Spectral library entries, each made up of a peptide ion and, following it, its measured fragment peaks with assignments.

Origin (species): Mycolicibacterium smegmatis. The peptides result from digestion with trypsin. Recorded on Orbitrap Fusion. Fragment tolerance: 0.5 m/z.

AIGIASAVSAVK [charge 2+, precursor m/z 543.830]
- (129.1;201) y1-H2O
- (130.1;98)
- (136.1;86)
- (141.1;99)
- (143.1;285)
- (147.1;123) y1
- (155.1;95)
- (157.1;999) a2
- (158.1;116)
- (159.0;111)
- (169.2;93)
- (173.1;353)
- (175.1;215)
- (185.2;473) b2
- (187.0;63)
- (201.1;386)
- (212.1;68)
- (213.2;149)
- (218.1;149)
- (229.1;65) y2-NH3
- (240.2;62)
- (242.2;313) b3
- (243.2;92)
- (258.1;293)
- (270.2;111)
- (284.1;150)
- (300.2;96) y3-NH3
- (313.2;75)
- (327.3;95) a4
- (329.2;166)
- (358.3;101)
- (369.4;144)
- (370.2;105)
- (382.1;87)
- (398.2;96) a5
- (402.3;132)
- (404.2;277) y4
- (416.3;75)
- (469.2;89)
- (472.3;87)
- (503.3;70) y5
- (512.4;67)
- (513.4;86) b6
- (517.3;178)
- (574.2;82) y6
- (601.3;117)
- (602.4;73)
- (616.4;132)
- (617.3;86)
- (661.5;192) y7
- (691.2;100)
- (729.5;269)
- (730.5;108)
- (732.4;417) y8
- (733.4;97) y8 isotope
- (738.4;104)
- (739.3;125)
- (803.3;91)
- (804.3;70)
- (838.4;81)
- (885.6;135)
- (886.5;106)
- (902.5;442) y10
- (903.5;149) y10 isotope
Assignment confidence: secure